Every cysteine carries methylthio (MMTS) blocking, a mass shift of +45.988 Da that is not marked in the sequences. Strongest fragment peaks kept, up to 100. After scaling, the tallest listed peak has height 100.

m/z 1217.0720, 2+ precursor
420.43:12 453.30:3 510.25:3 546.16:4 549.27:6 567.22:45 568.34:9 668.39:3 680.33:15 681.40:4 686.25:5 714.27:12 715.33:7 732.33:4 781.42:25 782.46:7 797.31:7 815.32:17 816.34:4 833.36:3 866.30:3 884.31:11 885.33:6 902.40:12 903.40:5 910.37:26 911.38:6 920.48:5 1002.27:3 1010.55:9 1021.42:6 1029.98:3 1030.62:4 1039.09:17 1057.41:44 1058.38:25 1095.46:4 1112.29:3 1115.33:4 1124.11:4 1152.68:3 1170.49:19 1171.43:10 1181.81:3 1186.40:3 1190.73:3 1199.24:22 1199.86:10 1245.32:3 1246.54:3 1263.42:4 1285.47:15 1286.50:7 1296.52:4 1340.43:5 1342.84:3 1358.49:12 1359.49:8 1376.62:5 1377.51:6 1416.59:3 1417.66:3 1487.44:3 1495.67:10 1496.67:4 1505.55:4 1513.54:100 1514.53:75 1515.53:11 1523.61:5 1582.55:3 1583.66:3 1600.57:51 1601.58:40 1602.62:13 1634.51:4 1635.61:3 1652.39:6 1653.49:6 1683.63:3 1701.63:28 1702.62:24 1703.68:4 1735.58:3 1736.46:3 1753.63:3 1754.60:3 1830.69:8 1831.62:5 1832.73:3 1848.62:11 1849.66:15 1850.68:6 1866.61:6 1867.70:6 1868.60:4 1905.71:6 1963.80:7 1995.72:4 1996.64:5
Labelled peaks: 453.30 b6-H2O; 510.25 b7-H2O; 549.27 y5-H2O; 567.22 y5; 568.34 y5 isotope; 680.33 y6; 681.40 y6 isotope; 714.27 b9-H2O; 732.33 b9; 781.42 y7; 782.46 y7 isotope; 815.32 b10-H2O; 816.34 b10-H2O isotope; 833.36 b10; 902.40 b11-H2O; 903.40 b11-H2O isotope; 910.37 y8; 911.38 y8 isotope; 920.48 b11; 1010.55 y19^2; 1039.09 y20^2; 1057.41 y9; 1058.38 y9 isotope; 1095.46 y21^2; 1124.11 y22^2; 1170.49 y10; 1171.43 y10 isotope; 1245.32 b14-H2O; 1263.42 b14; 1285.47 y11; 1286.50 y11 isotope; 1358.49 b15-H2O; 1359.49 b15-H2O isotope; 1376.62 b15; 1416.59 y12; 1417.66 y12 isotope; 1495.67 y13-H2O or a16; 1505.55 b16-H2O; 1513.54 y13; 1514.53 y13 isotope; 1523.61 b16; 1582.55 y14-H2O; 1600.57 y14; 1601.58 y14 isotope; 1634.51 b17-H2O; 1635.61 b17-H2O isotope; 1683.63 y15-H2O; 1701.63 y15; 1702.62 y15 isotope; 1735.58 b18-H2O; 1736.46 b18-H2O isotope; 1753.63 b18; 1754.60 b18 isotope; 1830.69 y16-H2O; 1831.62 y16-H2O isotope; 1848.62 y16 or b19-H2O; 1866.61 b19; 1867.70 b19 isotope; 1905.71 y17; 1995.72 b20-H2O; 1996.64 b20-H2O isotope
Proposed peptide: EGGIGGGGFTSPMDIFETIFGTSR - 0.99
PTMs: none
Monoisotopic mass: 2432.1318 Da
Share of listed intensity explained: 78%
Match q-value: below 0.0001
From protein: Uncharacterized protein (BEMITA_LOCUS1779, A0A9P0A1B0)
Position in protein: 74-97
Organism: Bemisia tabaci
Measured neutral mass: 2432.129 Da

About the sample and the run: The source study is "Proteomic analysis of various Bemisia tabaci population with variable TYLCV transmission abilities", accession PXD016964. Derived from Bemisia tabaci. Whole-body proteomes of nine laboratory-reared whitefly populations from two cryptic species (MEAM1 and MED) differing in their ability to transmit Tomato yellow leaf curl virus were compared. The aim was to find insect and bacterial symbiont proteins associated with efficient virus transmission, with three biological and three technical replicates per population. Experimental condition: material: whole adult insects; medium: cotton seedlings. The peptides result from digestion with trypsin. What were the spectra measured on? LTQ Orbitrap Velos. MS2 resolution: low (0.5 m/z tolerance).